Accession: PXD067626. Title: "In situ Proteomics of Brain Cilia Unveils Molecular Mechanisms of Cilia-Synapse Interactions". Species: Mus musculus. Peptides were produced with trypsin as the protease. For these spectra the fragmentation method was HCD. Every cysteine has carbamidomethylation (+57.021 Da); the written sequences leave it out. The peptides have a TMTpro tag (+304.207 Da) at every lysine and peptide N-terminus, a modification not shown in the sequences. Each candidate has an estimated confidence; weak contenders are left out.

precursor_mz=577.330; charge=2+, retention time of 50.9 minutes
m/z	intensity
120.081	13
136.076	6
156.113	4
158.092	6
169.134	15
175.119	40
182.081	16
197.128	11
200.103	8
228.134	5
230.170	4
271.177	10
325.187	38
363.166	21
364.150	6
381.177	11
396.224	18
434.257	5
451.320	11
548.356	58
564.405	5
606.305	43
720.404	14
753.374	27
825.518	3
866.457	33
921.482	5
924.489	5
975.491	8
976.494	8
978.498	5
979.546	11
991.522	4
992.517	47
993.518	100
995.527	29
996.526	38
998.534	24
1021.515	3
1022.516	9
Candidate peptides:
#1 EGDFLLR | 0.65
#2 EGDFLIR | 0.25
Measured neutral mass: 1152.645 Da
Identified fragments for the leading candidate: [(120.081, "imm. F"), (158.092, "y1-NH3"), (175.119, "y1"), (271.177, "y2-NH3"), (434.257, "b1"), (548.356, "y4"), (606.305, "b3"), (720.404, "y6"), (753.374, "b4"), (866.457, "b5"), (979.546, "b6")]